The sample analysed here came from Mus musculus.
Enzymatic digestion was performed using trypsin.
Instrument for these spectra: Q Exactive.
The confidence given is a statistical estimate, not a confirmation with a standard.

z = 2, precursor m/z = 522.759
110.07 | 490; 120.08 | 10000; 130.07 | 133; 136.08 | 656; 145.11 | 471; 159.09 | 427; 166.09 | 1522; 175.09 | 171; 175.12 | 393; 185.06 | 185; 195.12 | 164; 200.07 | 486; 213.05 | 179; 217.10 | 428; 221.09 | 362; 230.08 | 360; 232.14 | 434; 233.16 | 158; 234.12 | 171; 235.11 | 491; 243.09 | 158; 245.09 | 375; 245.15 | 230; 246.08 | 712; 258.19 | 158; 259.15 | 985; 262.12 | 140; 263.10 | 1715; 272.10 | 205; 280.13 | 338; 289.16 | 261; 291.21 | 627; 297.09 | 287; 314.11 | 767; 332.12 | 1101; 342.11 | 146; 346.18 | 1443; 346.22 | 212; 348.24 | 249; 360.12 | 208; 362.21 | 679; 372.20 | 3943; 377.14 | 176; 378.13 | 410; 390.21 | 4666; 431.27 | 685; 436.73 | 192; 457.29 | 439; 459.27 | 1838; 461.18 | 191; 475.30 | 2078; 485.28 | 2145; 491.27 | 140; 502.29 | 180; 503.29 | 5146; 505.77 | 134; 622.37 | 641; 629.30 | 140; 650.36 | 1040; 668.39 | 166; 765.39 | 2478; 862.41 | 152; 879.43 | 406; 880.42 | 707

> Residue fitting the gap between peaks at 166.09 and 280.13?
Gap of 114.04 observed, consistent with residue mass 114.04 for asparagine (N).

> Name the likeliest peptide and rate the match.
* [iTRAQ4plex]-SGTIFDNF - 0.99

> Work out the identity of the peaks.
120.08 imm(F), 503.29 b4, 390.21 b3, 372.20 b3-H2O, 765.39 b6, 485.28 b4-H2O, 475.30 a4, 263.10 y2-NH3, 166.09 y1, 650.36 b5, 362.21 a3, 622.37 a5, 145.11 intact tag, 232.14 b1, 378.13 y3-NH3, 879.43 b7, 230.08 DN internal, 280.13 y2, 289.16 b2, 377.14 y3-H2O, 862.41 b7-NH3, 262.12 y2-H2O

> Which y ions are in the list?
y1 and y2.

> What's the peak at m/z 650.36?
You are looking at b5 at m/z 650.36, which corresponds to the first 5 residues (SGTIF), charge 1+.

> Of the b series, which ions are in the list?
b1, b2, b3, b4, b5, b6 and b7.